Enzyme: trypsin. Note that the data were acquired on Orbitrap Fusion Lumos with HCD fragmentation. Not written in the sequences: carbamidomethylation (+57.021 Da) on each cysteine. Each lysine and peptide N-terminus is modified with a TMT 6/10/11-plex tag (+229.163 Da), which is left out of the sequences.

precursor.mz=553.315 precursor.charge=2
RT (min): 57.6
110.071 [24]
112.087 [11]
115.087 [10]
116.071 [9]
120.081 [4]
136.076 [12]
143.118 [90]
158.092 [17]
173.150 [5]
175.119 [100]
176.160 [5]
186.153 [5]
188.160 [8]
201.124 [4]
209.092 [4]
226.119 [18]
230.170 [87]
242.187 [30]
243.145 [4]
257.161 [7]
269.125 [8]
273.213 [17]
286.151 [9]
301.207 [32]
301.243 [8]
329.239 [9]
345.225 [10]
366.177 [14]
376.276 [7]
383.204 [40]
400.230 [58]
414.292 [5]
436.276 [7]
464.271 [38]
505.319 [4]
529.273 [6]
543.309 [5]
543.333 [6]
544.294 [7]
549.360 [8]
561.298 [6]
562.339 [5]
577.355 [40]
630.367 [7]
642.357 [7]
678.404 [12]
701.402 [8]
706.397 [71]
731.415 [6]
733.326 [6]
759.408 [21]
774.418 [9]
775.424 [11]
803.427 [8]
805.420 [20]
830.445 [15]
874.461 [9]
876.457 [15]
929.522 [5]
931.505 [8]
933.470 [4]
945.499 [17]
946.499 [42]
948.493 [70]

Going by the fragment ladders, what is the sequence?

The precursor sits at m/z 553.315 with charge 2+, so the neutral mass is 1104.615 Da.

Here is the y series, read from the C-terminus and starting from water plus a proton (19.018):
y1 175.119: +156.101 = R
y3 400.230: +225.111 = possibly P + Q (order not shown)
y4 529.273: +129.043 = E
y5 642.357: +113.084 = L/I
y6 805.420: +163.063 = Y
Subtracting the last y ion from MH+: 300.20 = A with the terminal +229.16

b series | from N-terminus | start H+ (1.007):
b1 301.207: +300.200 = A with the terminal +229.16
b2 464.271: +163.064 = Y
b3 577.355: +113.084 = L/I
b4 706.397: +129.042 = E
b6 931.505: +225.108 = possibly P + Q (order not shown)
From the last b ion up to MH+ less water: 156.11 = R

So far the sequence reads AYLE<gap 225.108>R, with masses in place of the unread parts. Mass does not tell L from I, so L stands for either.

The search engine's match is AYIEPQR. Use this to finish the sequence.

The gap of 225.108 is PQ, calculated 225.111.
Calculated mass 1104.613 Da; observed 1104.615 Da.

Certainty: secure
Assigned peaks:
| m/z | ion |
|---|---|
| 112.087 | imm R-NH3 |
| 136.076 | imm Y |
| 158.092 | y1-NH3 |
| 175.119 | y1 |
| 226.119 | internal PQ |
| 230.170 | intact tag |
| 273.213 | a1 |
| 286.151 | y2-NH3 |
| 301.207 | b1 |
| 383.204 | y3-NH3 |
| 400.230 | y3 |
| 436.276 | a2 |
| 464.271 | b2 |
| 529.273 | y4 |
| 549.360 | a3 |
| 577.355 | b3 |
| 642.357 | y5 |
| 678.404 | a4 |
| 706.397 | b4 |
| 805.420 | y6 |
| 931.505 | b6 |